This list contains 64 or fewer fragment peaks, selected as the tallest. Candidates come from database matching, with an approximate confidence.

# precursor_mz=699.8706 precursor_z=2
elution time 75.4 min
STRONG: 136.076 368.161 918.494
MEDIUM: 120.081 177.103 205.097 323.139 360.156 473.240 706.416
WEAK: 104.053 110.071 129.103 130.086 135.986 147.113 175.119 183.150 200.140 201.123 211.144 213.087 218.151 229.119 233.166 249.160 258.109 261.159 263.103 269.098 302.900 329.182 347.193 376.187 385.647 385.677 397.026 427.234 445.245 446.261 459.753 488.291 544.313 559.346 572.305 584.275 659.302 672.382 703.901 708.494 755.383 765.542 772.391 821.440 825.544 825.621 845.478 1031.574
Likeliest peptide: GFYIPDFLVEAK
P(correct): 0.99
Modifications: none; Formula: C69H99N13O18; Calculated mass: 1397.7231 Da; Explained intensity: 84%; Bonds covered: 10 of 11; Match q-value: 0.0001; Order not shown by the fragments: G1-F2
Peak labels:
147.113 y1
218.151 y2
347.193 y3
446.261 y4
559.346 y5
706.416 y6
821.440 y7
918.494 y8
459.753 y8++
1031.574 y9
205.097 b2
368.161 b3
129.103 y1-H2O
130.086 y1-NH3
200.140 y2-H2O
201.123 y2-NH3
329.182 y3-H2O
177.103 a2
183.150 internal IP-CO
211.144 internal IP
213.087 internal PD
229.119 internal VE
233.166 internal FL-CO
261.159 internal FL
263.103 internal DF
360.156 internal PDF
376.187 internal DFL
473.240 internal IPDF
572.305 internal PDFLV
120.081 immonium F
136.076 immonium Y

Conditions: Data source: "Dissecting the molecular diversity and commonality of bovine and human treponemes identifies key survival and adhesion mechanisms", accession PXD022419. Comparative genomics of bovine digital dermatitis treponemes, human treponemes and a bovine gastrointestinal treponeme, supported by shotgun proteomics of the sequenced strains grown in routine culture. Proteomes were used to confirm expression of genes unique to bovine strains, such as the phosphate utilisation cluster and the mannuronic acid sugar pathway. The sample: organism: Treponema phagedenis; material: cell pellet. The sample was digested using trypsin. Acquisition instrument: Q Exactive.